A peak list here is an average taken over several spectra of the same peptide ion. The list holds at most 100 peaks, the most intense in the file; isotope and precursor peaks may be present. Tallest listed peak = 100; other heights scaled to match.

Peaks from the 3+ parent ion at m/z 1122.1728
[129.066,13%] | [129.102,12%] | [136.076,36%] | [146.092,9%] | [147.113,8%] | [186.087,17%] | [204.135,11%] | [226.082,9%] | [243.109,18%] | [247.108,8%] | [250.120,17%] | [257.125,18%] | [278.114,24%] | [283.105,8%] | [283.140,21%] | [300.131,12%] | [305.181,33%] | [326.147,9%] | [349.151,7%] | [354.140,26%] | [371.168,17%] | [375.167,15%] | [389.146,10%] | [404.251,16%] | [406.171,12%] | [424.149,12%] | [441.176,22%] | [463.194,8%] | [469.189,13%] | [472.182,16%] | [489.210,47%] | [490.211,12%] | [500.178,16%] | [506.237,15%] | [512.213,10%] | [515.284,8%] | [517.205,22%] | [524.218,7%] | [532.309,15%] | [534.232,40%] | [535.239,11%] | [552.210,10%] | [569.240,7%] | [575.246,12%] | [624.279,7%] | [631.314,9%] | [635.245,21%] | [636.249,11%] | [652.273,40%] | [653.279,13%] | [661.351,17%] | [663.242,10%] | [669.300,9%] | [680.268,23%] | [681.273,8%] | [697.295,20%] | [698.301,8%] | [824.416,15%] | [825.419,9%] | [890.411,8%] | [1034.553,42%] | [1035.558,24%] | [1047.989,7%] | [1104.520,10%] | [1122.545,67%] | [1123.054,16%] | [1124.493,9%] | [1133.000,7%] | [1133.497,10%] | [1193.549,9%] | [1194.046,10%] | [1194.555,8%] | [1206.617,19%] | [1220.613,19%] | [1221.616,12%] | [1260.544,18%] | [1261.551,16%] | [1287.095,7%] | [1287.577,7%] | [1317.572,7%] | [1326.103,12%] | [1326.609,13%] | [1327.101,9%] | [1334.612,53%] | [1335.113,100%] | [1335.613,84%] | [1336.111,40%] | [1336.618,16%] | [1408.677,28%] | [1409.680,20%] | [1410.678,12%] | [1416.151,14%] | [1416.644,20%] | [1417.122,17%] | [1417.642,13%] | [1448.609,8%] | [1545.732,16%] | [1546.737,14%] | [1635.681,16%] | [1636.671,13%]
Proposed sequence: AGQNYYPGQYEFQC[+57.0215]LHGMGEPLYEQVTGK, 0.99
Modifications: carbamidomethylation on C14
Calculated mass: 3363.4965 Da
Matched intensity: 66%
Source protein: Bifunctional protein PutA (putA, P09546)
Order not fixed by the main ion series: A1-G2, P7-Q9, Y10-L15, G17-M18, G19-E20, P21-L22
Matched peaks: [(129.066, "b(2)"), (129.102, "y(1)-H2O"), (136.076, "immonium Y"), (147.113, "y(1)"), (186.087, "int GQ"), (204.135, "y(2)"), (243.109, "int QN"), (250.120, "int NY-CO"), (257.125, "b(3)"), (278.114, "int NY"), (283.140, "int PGQ"), (300.131, "int GQN"), (305.181, "y(3)"), (349.151, "int GQY"), (354.140, "b(4)-NH3"), (371.168, "b(4)"), (404.251, "y(4)"), (406.171, "int QNY"), (441.176, "int NYY"), (463.194, "int GQNY"), (506.237, "a(5)"), (515.284, "y(5)-NH3"), (517.205, "b(5)-NH3"), (532.309, "y(5)"), (534.232, "b(5)"), (535.239, "b(5) isotope"), (569.240, "int QNYY"), (575.246, "int PGQYE"), (631.314, "int PLYEQ"), (661.351, "y(6)"), (669.300, "a(6)"), (680.268, "b(6)-NH3"), (681.273, "b(6)-NH3 isotope"), (697.295, "b(6)"), (698.301, "b(6) isotope"), (824.416, "y(7)"), (825.419, "y(7) isotope"), (1034.553, "y(9)"), (1035.558, "y(9) isotope"), (1193.549, "y(20)++"), (1194.046, "y(20)++ isotope"), (1194.555, "y(20)++ 2nd isotope"), (1220.613, "y(11)"), (1221.616, "y(11) isotope"), (1326.103, "y(23)-NH3++"), (1326.609, "y(23)-NH3++ isotope"), (1327.101, "y(23)-NH3++ 2nd isotope"), (1334.612, "y(23)++"), (1335.113, "y(23)++ isotope"), (1335.613, "y(23)++ 2nd isotope"), (1336.111, "y(23)++ 3rd isotope"), (1408.677, "y(13)"), (1409.680, "y(13) isotope"), (1410.678, "y(13) 2nd isotope"), (1416.151, "y(24)++"), (1416.644, "y(24)++ isotope"), (1545.732, "y(14)"), (1546.737, "y(14) isotope")]

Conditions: Organism(s): Escherichia coli. The spectra were recorded with HCD fragmentation.